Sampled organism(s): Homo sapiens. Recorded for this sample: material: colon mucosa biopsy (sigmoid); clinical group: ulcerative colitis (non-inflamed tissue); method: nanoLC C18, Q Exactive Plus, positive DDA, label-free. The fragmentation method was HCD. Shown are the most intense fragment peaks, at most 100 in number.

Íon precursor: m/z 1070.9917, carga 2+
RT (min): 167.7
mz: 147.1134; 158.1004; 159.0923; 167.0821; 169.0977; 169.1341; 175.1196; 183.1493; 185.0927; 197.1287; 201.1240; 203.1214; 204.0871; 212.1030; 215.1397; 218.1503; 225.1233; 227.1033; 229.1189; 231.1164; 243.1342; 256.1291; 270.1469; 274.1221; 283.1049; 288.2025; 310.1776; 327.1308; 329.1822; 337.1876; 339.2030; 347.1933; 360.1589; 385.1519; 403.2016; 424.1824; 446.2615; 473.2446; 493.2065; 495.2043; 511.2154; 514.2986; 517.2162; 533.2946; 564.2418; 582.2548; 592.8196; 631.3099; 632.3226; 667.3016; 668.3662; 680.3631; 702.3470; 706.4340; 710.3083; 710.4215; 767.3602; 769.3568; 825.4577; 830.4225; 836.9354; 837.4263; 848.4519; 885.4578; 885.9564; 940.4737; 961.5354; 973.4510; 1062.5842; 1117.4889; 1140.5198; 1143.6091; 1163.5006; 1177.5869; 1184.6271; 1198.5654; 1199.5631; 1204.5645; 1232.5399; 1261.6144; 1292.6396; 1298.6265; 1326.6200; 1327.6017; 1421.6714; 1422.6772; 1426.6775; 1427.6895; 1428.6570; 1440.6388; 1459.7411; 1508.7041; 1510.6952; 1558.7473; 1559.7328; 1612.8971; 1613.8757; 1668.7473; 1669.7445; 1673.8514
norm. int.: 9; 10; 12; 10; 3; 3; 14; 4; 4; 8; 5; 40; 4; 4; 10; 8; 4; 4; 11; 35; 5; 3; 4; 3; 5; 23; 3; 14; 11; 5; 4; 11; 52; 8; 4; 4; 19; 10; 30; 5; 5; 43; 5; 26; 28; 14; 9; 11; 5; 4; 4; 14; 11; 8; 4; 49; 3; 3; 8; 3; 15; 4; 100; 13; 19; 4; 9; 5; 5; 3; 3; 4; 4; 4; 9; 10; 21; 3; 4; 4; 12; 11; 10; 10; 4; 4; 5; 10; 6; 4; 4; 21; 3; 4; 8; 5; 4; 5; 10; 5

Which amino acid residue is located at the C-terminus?
K (lysine).

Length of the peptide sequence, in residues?
19 residues long.

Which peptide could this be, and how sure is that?
MVELC(+57.02)SEDDTLPAFSVEAK [high, 99%]

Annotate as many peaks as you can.
147.1134 = y1 | 201.1240 = y2-NH3 | 203.1214 = a2 | 218.1503 = y2 | 231.1164 = b2 | 329.1822 = y3-H2O | 347.1933 = y3 | 360.1589 = b3 | 446.2615 = y4 | 473.2446 = b4 | 533.2946 = y5 | 631.3099 = int PAFSVE | 680.3631 = y6 | 848.4519 = y8 | 961.5354 = y9 | 1062.5842 = y10 | 1292.6396 = y12 | 1421.6714 = y13 | 1422.6772 = y13 isotope | 1508.7041 = y14 | 1668.7473 = y15

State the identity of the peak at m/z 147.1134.
It is y1 at m/z 147.1134: the last residue (K), charge 1+.

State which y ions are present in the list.
y1, y2, y3, y4, y5, y6, y8, y9, y10, y12, y13, y14 and y15.